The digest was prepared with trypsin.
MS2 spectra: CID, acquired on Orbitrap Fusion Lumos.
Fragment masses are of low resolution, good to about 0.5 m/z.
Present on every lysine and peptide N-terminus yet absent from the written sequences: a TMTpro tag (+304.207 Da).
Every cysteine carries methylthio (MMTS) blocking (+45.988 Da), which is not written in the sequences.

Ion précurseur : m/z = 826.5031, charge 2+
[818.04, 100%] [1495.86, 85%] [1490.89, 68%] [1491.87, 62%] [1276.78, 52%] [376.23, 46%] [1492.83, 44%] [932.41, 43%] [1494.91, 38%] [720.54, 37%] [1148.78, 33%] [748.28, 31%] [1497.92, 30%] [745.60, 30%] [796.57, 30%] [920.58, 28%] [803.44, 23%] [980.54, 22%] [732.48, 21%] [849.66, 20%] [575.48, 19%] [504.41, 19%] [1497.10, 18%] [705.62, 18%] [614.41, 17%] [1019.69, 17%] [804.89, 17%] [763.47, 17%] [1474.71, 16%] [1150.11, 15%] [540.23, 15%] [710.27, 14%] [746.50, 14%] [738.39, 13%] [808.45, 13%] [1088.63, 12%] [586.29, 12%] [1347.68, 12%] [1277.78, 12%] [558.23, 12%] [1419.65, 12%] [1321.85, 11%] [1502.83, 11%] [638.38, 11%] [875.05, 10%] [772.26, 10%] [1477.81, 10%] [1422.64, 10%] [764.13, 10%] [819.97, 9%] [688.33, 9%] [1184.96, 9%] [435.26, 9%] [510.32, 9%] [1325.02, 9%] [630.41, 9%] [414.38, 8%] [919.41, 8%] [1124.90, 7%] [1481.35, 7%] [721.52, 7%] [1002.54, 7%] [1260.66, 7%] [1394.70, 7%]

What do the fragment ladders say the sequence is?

For precursor m/z 826.5031 and charge 2+: neutral mass 1650.992 Da.

Take water plus a proton (19.018) as the start and read the y series from the C-terminus:
y(n) 720.54: +701.52 = an unresolved gap
y(n) 849.66: +129.12 = E
y(n) 920.58: +70.92 = A
y(n) 1019.69: +99.11 = V
y(n) 1148.78: +129.09 = E
y(n) 1276.78: +128.00 = Q
What is left from the last y ion to MH+: 375.22 = A with the terminal +304.21

b series, N-terminal end first, starting from the mass of a proton (1.007):
b1 376.23: +375.22 = A with the terminal +304.21
b2 504.41: +128.18 = Q
b4 732.48: +228.07 = a gap consistent with D + L/I, or E + V, or M + P, or N + N
b5 803.44: +70.96 = A
b6 932.41: +128.97 = E
b8 1477.81: +545.40 = a gap consistent with K(+304.21) + L/I
From the final b ion to the full peptide (MH+, water subtracted): 156.18 = R

Partial sequence: AQEVAE{545.40}R.

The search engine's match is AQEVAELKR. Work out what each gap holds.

Gap 545.40 -> LK[+304.2071] (545.386)
Whole peptide: calculated 1650.991 Da, measured 1650.992.

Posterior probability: 99%
Labelled peaks: 376.23 [b1], 504.41 [b2], 510.32 [y6(2+)], 720.54 [y3], 721.52 [y3 M+1], 732.48 [b4], 803.44 [b5], 849.66 [y4], 920.58 [y5], 932.41 [b6], 1002.54 [y6-17], 1019.69 [y6], 1148.78 [y7], 1276.78 [y8], 1277.78 [y8 M+1], 1477.81 [b8]